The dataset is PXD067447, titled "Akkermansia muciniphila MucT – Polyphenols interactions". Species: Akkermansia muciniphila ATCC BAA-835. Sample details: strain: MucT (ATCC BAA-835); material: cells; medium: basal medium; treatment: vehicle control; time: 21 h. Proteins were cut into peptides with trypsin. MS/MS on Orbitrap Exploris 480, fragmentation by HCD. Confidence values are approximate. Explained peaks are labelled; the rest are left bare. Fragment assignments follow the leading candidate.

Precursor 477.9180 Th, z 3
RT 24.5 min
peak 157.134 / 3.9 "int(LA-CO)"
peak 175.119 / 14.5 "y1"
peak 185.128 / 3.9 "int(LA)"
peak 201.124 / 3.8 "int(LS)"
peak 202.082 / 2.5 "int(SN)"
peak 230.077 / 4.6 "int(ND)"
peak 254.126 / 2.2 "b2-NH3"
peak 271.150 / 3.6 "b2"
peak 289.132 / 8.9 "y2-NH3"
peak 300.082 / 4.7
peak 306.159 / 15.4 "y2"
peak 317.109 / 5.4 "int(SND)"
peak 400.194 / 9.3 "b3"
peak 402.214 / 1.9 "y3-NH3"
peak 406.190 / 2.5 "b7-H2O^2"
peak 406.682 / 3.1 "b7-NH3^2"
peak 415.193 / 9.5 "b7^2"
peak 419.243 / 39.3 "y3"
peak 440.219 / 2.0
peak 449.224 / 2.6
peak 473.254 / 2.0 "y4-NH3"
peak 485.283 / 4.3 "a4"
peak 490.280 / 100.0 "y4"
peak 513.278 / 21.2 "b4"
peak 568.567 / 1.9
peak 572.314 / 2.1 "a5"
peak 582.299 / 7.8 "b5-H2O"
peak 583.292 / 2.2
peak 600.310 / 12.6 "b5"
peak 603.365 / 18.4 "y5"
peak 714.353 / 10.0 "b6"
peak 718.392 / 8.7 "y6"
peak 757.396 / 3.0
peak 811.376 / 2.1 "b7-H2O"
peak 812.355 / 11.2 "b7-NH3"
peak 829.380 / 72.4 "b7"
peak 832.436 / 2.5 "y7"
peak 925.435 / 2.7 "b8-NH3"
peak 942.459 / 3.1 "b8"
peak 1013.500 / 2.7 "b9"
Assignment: NRELSNDLAIMR
Probability: 99%
Lower-ranked matches: none in contention
Monoisotopic mass: 1430.7300 Da
Mass error: +1.5 ppm
Intensity explained: 96%
Backbone bonds with an ion: 10 of 11
Source protein: Glycoside hydrolase family 57 (Amuc_1868, B2UN71)
Residues: 197-208
Taxon: Akkermansia muciniphila